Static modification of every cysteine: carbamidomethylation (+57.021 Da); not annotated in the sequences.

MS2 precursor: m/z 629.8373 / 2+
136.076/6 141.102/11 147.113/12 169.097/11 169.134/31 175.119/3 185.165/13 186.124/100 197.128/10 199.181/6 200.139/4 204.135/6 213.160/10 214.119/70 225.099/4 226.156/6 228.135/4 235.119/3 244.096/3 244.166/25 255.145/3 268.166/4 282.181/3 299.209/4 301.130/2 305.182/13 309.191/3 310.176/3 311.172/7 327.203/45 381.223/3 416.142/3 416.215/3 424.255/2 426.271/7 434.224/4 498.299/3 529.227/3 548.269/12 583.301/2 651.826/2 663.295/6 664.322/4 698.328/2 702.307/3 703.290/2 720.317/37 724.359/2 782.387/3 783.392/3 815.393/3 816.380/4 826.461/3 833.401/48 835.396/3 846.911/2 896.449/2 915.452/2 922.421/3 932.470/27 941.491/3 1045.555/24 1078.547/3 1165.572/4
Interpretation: NVLVLGDNETGK
Confidence: confident
Next best: -
Modified residues: none
Molecular formula: C53H91N15O20
Share of listed intensity explained: 71%
Bonds covered: 10 of 11
Species: Bombyx mori
Precursor neutral mass: 1257.660 Da
Stretches of unproven order: N1-V2
Annotation: 147.113 -> y1, 185.165 -> int. VL-CO, 186.124 -> a2, 204.135 -> y2, 213.160 -> int. VL, 214.119 -> b2, 244.096 -> int. NE, 299.209 -> a3, 305.182 -> y3, 309.191 -> b3-H2O, 310.176 -> b3-NH3, 327.203 -> b3, 416.142 -> int. GDNE, 416.215 -> y4-H2O, 426.271 -> b4, 434.224 -> y4, 548.269 -> y5, 663.295 -> y6, 702.307 -> y7-H2O, 703.290 -> y7-NH3, 720.317 -> y7, 815.393 -> y8-H2O, 816.380 -> y8-NH3, 833.401 -> y8, 915.452 -> y9-NH3, 932.470 -> y9, 1045.555 -> y10

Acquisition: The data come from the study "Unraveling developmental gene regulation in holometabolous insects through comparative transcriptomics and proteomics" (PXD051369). Species: Bombyx mori. Sample details: material: whole animal; time: egg, freshly laid (white); stage: egg. Protease: trypsin. Setup: Orbitrap Exploris 480, HCD.